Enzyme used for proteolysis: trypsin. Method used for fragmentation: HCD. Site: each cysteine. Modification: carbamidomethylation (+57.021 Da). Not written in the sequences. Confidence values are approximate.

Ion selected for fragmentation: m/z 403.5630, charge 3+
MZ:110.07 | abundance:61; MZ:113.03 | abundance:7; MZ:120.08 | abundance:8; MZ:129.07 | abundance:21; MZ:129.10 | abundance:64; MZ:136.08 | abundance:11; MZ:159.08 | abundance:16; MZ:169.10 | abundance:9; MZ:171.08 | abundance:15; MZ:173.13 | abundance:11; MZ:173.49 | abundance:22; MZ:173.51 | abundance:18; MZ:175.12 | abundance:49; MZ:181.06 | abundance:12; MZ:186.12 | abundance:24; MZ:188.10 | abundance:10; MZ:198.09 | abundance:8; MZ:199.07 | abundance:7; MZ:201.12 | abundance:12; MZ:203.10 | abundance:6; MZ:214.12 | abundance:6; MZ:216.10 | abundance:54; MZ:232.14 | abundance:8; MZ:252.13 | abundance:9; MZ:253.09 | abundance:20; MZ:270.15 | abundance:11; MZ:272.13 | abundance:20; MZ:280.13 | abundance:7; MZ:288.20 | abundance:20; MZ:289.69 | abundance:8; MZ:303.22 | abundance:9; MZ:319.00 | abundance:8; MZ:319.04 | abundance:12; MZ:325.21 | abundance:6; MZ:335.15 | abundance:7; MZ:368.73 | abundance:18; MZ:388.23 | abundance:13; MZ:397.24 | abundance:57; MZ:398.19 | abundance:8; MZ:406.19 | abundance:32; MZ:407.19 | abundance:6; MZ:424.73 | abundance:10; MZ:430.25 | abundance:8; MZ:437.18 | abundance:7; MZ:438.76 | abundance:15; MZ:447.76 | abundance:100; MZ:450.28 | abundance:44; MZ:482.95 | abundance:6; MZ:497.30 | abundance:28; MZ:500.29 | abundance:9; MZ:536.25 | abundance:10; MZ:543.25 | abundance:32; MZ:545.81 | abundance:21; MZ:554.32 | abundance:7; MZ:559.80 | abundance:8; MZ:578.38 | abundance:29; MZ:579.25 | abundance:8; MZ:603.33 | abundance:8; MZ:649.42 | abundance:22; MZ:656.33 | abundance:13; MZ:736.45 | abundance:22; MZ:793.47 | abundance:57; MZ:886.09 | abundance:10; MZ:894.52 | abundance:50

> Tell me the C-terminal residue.
R, that is, arginine.

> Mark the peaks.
{"y8^2": 447.76, "y7": 793.47, "y7^2": 397.24, "b2": 216.10, "y8": 894.52, "y1": 175.12, "y3": 450.28, "y4": 578.38, "y9^2": 497.30, "internal-NV-CO": 186.12, "y5": 649.42, "y6": 736.45, "y10-NH3^2": 545.81, "y6^2": 368.73, "internal-TG": 159.08, "y8-H2O^2": 438.76, "y7-H2O^2": 388.23, "internal-VT": 201.12, "internal-VT-CO": 173.13, "a2": 188.10, "y2": 303.22, "y4^2": 289.69, "b2-H2O": 198.09, "imm. F": 120.08, "b2-NH3": 199.07, "y10^2": 554.32, "internal-NV": 214.12, "y5^2": 325.21}

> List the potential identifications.
TNVTGSAKFKR (almost certain, 99%)

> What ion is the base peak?
m/z 447.76 represents y8^2, namely the last 8 residues (TGSAKFKR), charge 2+.

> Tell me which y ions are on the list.
y1, y2, y3, y4, y5, y6, y7, y8, y9 and y10.

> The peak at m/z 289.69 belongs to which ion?
m/z 289.69 is labelled y4^2, which refers to the last 4 residues (KFKR), charge 2+.